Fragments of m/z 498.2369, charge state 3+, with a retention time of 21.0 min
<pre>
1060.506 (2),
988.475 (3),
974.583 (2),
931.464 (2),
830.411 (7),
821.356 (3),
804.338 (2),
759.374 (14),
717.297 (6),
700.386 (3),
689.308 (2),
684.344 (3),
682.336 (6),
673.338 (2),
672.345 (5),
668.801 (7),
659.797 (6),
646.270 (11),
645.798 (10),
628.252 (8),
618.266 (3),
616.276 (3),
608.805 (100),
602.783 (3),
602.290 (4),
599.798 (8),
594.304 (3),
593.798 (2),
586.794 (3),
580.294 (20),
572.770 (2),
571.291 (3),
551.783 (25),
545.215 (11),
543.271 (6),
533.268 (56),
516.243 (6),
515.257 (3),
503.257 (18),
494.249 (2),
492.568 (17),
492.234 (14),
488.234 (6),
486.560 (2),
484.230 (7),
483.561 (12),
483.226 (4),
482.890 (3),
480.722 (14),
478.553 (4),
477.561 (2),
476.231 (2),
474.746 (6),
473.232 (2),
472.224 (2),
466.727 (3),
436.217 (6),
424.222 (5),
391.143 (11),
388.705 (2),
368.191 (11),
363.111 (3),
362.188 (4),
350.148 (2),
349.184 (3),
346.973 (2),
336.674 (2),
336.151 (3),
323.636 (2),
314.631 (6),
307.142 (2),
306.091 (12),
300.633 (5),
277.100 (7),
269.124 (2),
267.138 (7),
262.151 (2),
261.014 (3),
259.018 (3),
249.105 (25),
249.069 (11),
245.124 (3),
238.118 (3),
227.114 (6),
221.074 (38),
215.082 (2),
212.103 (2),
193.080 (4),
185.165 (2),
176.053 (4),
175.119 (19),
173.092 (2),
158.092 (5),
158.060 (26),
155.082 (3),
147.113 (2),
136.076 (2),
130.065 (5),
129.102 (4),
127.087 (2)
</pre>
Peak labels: no ion series assigned
Suggested sequence: not identified
Precursor neutral mass: 1491.689 Da

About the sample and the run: Sampled organism(s): Homo sapiens. Experimental condition: material: lens fiber cells; extract: urea-insoluble fraction. Proteolytic enzyme: trypsin. MS/MS on Q Exactive, fragmentation by HCD.